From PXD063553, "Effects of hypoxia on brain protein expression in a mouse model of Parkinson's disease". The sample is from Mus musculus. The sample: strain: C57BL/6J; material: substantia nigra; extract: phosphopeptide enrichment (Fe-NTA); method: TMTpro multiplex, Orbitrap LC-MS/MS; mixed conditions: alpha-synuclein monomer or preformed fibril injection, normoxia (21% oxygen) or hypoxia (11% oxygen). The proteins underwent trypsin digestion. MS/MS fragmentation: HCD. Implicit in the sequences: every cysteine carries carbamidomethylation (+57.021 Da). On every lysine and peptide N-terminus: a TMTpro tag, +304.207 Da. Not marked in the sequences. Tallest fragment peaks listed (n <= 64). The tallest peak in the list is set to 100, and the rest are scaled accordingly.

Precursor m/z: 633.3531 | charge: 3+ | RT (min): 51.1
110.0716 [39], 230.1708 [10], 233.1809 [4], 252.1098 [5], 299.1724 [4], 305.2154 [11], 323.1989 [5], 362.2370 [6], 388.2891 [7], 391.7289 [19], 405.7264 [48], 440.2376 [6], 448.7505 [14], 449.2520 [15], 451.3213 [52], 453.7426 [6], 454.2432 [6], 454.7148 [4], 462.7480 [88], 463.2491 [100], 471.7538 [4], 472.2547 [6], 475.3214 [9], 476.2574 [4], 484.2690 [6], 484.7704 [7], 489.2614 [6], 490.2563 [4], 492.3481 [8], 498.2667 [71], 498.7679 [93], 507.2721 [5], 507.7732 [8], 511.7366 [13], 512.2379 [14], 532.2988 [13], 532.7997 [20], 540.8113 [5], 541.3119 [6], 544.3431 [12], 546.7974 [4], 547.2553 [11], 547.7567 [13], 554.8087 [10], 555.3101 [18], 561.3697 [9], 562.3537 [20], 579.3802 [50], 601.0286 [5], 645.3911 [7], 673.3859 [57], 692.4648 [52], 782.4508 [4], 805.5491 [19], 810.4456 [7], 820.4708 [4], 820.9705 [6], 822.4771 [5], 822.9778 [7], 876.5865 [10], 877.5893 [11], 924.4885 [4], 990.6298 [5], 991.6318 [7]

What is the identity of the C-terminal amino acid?
K (lysine).

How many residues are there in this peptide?
Residues: 11.

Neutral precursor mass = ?
Neutral mass = 3 × (m/z − 1.00728) = 1897.037 Da.

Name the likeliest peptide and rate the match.
GLS(ph)EHNALLQK
Estimated probability: 99%
Lower-ranked matches: none found

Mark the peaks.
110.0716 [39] imm H, 230.1708 [10] n/a, 233.1809 [4] n/a, 252.1098 [5] internal-HN, 299.1724 [4] internal-NAL, 305.2154 [11] whole tag, 323.1989 [5] n/a, 362.2370 [6] b1, 388.2891 [7] n/a, 391.7289 [19] n/a, 405.7264 [48] b5-H3PO4 2+, 440.2376 [6] n/a, 448.7505 [14] n/a, 449.2520 [15] n/a, 451.3213 [52] y1, 453.7426 [6] n/a, 454.2432 [6] n/a, 454.7148 [4] b5 2+, 462.7480 [88] b6-H3PO4 2+, 463.2491 [100] b6-H3PO4 2+ isotope, 471.7538 [4] n/a, 472.2547 [6] n/a, 475.3214 [9] b2, 476.2574 [4] n/a, 484.2690 [6] n/a, 484.7704 [7] n/a, 489.2614 [6] n/a, 490.2563 [4] n/a, 492.3481 [8] n/a, 498.2667 [71] b7-H3PO4 2+, 498.7679 [93] n/a, 507.2721 [5] n/a, 507.7732 [8] n/a, 511.7366 [13] b6 2+, 512.2379 [14] b6 2+ isotope, 532.2988 [13] n/a, 532.7997 [20] n/a, 540.8113 [5] n/a, 541.3119 [6] n/a, 544.3431 [12] b3-H3PO4, 546.7974 [4] n/a, 547.2553 [11] b7 2+, 547.7567 [13] b7 2+ isotope, 554.8087 [10] b8-H3PO4 2+, 555.3101 [18] n/a, 561.3697 [9] y2-H2O, 562.3537 [20] y2-NH3, 579.3802 [50] y2, 601.0286 [5] n/a, 645.3911 [7] n/a, 673.3859 [57] b4-H3PO4, 692.4648 [52] y3, 782.4508 [4] n/a, 805.5491 [19] y4, 810.4456 [7] b5-H3PO4, 820.4708 [4] n/a, 820.9705 [6] n/a, 822.4771 [5] n/a, 822.9778 [7] n/a, 876.5865 [10] y5, 877.5893 [11] n/a, 924.4885 [4] b6-H3PO4, 990.6298 [5] y6, 991.6318 [7] y6 isotope

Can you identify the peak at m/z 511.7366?
Ion: b6 2+. m/z: 511.7366. Corresponds to the first 6 residues (GLSEHN), charge 2+.

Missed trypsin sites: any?
There are none.